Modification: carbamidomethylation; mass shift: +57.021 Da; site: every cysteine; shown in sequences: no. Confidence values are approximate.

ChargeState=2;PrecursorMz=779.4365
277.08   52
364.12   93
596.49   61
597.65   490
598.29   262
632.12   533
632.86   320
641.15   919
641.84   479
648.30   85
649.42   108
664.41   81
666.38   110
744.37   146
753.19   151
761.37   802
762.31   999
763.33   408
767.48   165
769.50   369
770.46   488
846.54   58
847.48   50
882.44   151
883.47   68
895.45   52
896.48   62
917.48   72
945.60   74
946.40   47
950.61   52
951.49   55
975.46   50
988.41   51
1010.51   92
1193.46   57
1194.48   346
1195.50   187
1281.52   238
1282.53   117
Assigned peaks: 769.50: y7 | 882.44: y8 | 1010.51: y9 | 1194.48: y11 | 597.65: y11(2+) | 1281.52: y12 | 641.84: y12(2+) | 277.08: b2 | 364.12: b3 | 846.54: b8 | 917.48: b9 | 648.30: a6 | 770.46: parent-H2O(2+) | 883.47: y8+i | 1195.50: y11+i | 1282.53: y12+i
Hits:
  LYSPSQIGAFVLMK[Label:2H(4)], high
Calculated monoisotopic mass: 1556.8574 Da
Mass error: +0.6 ppm
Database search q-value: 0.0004
Protein: Stress-70 protein, mitochondrial (HSPA9, P38646)
Observed mass: 1556.858 Da
Order taken from the database: L1-Y2, P4-S5, F10-K14

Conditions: organism=Homo sapiens. Conditions of this sample: strain: 293T; material: cell lysate; extract: streptavidin affinity purification. Protein digestion was performed with trypsin. MS/MS acquired on LTQ Orbitrap Velos. Low-resolution MS/MS; allow 0.5 m/z on fragment masses.